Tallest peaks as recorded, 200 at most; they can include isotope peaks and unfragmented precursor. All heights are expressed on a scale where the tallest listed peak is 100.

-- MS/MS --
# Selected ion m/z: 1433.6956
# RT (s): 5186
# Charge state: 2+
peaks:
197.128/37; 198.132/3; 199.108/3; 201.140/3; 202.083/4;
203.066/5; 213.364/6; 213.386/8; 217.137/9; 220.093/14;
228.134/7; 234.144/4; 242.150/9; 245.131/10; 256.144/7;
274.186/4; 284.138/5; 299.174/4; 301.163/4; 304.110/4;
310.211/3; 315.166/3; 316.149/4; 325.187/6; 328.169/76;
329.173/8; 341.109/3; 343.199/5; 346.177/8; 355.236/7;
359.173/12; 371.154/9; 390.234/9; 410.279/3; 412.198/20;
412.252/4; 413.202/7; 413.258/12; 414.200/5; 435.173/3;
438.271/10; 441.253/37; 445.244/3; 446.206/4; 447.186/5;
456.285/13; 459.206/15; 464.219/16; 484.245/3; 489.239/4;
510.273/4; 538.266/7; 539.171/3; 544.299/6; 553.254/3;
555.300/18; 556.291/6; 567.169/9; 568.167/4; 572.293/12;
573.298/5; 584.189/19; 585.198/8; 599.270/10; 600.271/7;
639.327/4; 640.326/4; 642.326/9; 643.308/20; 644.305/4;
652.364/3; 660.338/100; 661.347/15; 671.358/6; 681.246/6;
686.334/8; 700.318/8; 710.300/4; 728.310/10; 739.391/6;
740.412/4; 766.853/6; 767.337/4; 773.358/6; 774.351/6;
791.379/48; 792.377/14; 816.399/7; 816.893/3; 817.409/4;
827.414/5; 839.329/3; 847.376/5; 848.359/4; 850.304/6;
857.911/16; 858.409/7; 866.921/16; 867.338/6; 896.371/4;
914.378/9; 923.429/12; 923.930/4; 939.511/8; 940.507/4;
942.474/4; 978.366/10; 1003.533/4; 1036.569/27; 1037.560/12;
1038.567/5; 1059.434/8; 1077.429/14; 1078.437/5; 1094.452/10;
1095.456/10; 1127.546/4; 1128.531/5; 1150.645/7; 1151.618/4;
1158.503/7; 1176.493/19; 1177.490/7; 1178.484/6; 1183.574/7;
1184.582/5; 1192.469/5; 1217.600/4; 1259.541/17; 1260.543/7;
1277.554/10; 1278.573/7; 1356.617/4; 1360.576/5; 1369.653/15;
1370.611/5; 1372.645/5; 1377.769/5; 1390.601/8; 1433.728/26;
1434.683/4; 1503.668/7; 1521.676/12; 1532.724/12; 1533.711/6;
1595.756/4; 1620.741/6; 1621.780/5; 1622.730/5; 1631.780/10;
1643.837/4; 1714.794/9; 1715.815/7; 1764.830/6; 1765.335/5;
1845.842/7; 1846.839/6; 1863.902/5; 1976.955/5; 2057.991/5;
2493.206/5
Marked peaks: 220.093 [y2 +NS]; 464.219 [y4 +ML]; 660.338 [y6 +PV]; 791.379 [y7 +M]; 1003.533 [y9 +LV]; 242.150 [b3 +AGI]; 355.236 [b4 +L]; 456.285 [b5 +T]; 939.511 [b10]; 1183.574 [b12 +DE]; 1369.653 [b14 +GE]; 1532.724 [b15 +Y]; 1631.780 [b16 +V]; 1976.955 [b19 +TML]; 202.083 [y2-H2O]; 203.066 [y2-NH3]; 315.166 [y3-H2O]; 316.149 [y3-NH3]; 446.206 [y4-H2O]; 447.186 [y4-NH3]; 642.326 [y6-H2O]; 643.308 [y6-NH3]; 774.351 [y7-NH3]; 1217.600 [y11-H2O]; 438.271 [b5-H2O]; 1845.842 [b18-H2O]; 2057.991 [b20-H2O]; 328.169 [int(VMP)]; 359.173 [int(MLN)]; 371.154 [int(PTDG)]; 441.253 [int(LVMP)]; 459.206 [int(MPVM)]; 555.300 [int(PVMLN)]; 599.270 [int(PTDGLD)]; 329.173 [int(VMP) iso1]; 600.271 [int(PTDGLD) iso1]; 661.347 [y6 iso1]; 792.377 [y7 iso1]; 940.507 [b10 iso1]; 1184.582 [b12 iso1]; 1846.839 [b18-H2O iso1]
Peptide call: AGILTPTDGLDEGEYVTMLVMPVMLNS [0.99]
Modifications: none | Error: -2.9 ppm | Cleavages seen: 14 of 26 | Neutral mass: 2865.377 Da | Residues whose order the peaks leave open: A1-I3, P6-L10, D11-E12, G13-E14, T17-M18, P22-V23, M24-L25, N26-S27

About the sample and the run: Organism: Maribacter sp. MAR_2009_72. Sample conditions: strain: MAR_2009_72 (DSM 29384); material: cells; medium: HaHa_100V with 0.3 g/L casamino acids; treatment: galactose; dose: 2 g/L; time: harvest at OD600 0.25. Proteins were subjected to digestion with trypsin. Spectra were acquired by HCD fragmentation; the instrument was Q Exactive HF.